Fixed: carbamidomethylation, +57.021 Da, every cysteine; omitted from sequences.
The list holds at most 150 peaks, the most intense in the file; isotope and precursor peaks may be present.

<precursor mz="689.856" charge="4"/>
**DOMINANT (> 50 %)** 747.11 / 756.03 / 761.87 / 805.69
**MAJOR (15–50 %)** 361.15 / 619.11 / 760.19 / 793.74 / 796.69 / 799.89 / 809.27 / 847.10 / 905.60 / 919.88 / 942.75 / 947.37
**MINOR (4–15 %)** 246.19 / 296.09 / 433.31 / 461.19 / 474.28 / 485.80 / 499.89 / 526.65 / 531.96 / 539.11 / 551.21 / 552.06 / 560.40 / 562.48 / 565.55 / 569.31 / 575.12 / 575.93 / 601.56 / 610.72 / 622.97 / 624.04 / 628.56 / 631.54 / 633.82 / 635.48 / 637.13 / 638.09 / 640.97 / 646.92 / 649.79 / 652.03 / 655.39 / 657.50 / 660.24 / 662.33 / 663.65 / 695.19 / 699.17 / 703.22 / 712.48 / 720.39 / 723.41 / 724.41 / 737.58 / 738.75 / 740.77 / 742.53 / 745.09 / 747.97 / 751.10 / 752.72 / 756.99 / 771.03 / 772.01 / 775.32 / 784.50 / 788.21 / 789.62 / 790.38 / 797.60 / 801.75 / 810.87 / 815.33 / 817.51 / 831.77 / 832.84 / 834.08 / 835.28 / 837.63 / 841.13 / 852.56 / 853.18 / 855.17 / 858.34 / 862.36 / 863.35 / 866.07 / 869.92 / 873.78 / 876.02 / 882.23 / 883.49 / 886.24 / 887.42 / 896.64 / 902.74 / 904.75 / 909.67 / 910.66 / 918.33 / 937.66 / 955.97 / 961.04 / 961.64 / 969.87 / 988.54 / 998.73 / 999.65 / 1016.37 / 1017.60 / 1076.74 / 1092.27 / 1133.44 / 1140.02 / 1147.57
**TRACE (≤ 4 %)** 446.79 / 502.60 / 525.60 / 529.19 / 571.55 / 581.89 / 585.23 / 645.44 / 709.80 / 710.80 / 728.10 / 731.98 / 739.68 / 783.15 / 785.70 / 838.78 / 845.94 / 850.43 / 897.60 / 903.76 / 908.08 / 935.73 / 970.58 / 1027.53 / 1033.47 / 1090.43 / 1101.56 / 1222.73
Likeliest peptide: no reliable match
Neutral mass: 2755.395 Da

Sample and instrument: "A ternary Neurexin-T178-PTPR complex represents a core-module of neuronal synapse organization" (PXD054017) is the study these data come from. Species listed for the study: Mus musculus and Rattus norvegicus. Recorded for this sample: material: brain membrane fraction; treatment: affinity purification with anti-GBRG2; method: Orbitrap Elite, CID top10. Proteolysis was carried out with trypsin. MS2 resolution: low (0.5 m/z tolerance).